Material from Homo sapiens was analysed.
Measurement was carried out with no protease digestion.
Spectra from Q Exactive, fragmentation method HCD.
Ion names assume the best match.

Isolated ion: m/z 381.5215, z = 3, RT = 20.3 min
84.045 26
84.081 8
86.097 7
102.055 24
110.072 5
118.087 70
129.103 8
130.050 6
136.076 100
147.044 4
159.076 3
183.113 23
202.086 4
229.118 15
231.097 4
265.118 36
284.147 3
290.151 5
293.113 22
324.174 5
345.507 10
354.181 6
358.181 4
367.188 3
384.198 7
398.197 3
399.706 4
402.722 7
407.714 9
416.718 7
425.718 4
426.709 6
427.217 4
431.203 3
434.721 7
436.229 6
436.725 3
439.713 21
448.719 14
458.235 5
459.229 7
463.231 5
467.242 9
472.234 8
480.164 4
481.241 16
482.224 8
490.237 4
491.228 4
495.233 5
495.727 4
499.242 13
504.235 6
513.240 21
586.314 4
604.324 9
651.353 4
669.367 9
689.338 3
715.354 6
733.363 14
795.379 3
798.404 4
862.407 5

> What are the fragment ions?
[(118.087, "y1"), (293.113, "b2"), (795.379, "b6"), (398.197, "b6++"), (448.719, "b7++"), (513.240, "b8++"), (229.118, "y2-H2O"), (416.718, "y7-H2O++"), (481.241, "y8-H2O++"), (439.713, "b7-H2O++"), (504.235, "b8-H2O++"), (265.118, "a2"), (231.097, "int TE"), (84.045, "imm E-H2O"), (84.081, "imm K-NH3"), (102.055, "imm E"), (136.076, "imm Y")]

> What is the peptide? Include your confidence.
* YEKRM(+15.99)ATEV, 95%

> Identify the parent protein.
Small ribosomal subunit protein eS6 (RPS6, P62753), residues 28 to 36.